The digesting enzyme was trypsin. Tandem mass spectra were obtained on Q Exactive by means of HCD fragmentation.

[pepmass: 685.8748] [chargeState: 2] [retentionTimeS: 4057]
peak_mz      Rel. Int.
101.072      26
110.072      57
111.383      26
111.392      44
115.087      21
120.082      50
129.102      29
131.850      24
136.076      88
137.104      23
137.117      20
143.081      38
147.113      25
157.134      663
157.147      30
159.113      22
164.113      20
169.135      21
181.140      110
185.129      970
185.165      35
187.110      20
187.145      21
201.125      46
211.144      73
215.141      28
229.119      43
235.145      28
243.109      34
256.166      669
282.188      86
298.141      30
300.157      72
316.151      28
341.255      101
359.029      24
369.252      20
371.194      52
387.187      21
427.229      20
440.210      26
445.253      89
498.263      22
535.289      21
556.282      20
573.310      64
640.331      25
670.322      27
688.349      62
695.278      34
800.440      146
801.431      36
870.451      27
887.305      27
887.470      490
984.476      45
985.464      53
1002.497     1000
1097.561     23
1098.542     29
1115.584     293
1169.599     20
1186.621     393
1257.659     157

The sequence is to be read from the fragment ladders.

Precursor neutral mass is 1369.735 Da (m/z 685.8748, charge state 2+).

For the y series, read from the C-terminus and start from water plus a proton (19.018):
y1 181.140: +162.122 = R(+6.02)
y2 282.188: +101.048 = T
y3 445.253: +163.065 = Y
y4 573.310: +128.057 = Q
y6 800.440: +227.130 = possibly A + R, or L/I + N, or Q + V (order not shown)
y7 887.470: +87.030 = S
y8 1002.497: +115.027 = D
y9 1115.584: +113.087 = L/I
y10 1186.621: +71.037 = A
y11 1257.659: +71.038 = A
MH+ exceeds the last y ion by 113.08, corresponding to L/I

From the N-terminus, the b series, with one proton (1.007) as its origin:
b2 185.129: +184.122 = possibly A + L/I (order not shown)
b3 256.166: +71.037 = A
b4 369.252: +113.086 = L/I

The steps fix LAALDS[227.130]QYTR[Label:13C(6)], where a mass stands for residues that they leave open. L is written for L/I.

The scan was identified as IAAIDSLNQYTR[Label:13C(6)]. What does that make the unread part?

Gap 227.130 -> LN (227.127)
Total: 1369.730 Da calculated, 1369.735 Da from the precursor.

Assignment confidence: 99%
Ions assigned:
101.072  Imm-Q
115.087  int. AA-CO
136.076  Imm-Y
143.081  int. AA
157.134  a_2
164.113  y_1-NH3
181.140  y_1
185.129  b_2
201.125  int. SL
229.119  int. ID
243.109  int. NQ
256.166  b_3
282.188  y_2
298.141  int. IDS-H2O
300.157  int. AID
316.151  int. IDS
341.255  a_4
369.252  b_4
371.194  int. AAID
387.187  int. AIDS
445.253  y_3
556.282  y_4-NH3
573.310  y_4
670.322  y_5-NH3
800.440  y_6
870.451  y_7-NH3
887.470  y_7
985.464  y_8-NH3
1002.497  y_8
1115.584  y_9
1169.599  y_10-NH3
1186.621  y_10
1257.659  y_11